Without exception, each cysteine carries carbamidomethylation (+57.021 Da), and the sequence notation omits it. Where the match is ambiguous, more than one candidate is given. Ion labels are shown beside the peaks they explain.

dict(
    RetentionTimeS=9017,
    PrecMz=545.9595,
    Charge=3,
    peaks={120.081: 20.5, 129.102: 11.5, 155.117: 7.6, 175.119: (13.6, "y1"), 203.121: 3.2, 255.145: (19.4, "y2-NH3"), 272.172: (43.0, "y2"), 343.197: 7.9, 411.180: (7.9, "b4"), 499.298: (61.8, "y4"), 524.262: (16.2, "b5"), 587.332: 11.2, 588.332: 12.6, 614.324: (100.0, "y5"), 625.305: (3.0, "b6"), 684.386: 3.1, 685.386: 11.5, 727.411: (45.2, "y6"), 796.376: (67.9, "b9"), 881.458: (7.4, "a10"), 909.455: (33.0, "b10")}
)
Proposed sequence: AMAHITGGGLLDNIPR
Reliability: 0.99
Modifications: none
Theoretical neutral mass: 1634.8563 Da
Precursor mass error: +0.3 ppm
Explained intensity: 82%
Protein match: Phosphoribosylformylglycinamidine cyclo-ligase (purM, Q88MA9)
Species: Pseudomonas putida
Neutral mass: 1634.857 Da

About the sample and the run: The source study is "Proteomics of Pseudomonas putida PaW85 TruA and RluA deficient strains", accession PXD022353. organism=Pseudomonas putida KT2440. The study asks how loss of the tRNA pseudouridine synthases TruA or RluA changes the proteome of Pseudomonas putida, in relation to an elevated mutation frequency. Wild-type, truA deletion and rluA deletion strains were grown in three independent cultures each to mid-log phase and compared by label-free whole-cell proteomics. Conditions of this sample: strain: PaW85 (KT2440 isogenic); material: whole cells; genotype: rluA deletion; medium: M9 glucose + casamino acids; time: mid-log phase. The sample was digested using trypsin. MS instrument: LTQ Orbitrap XL.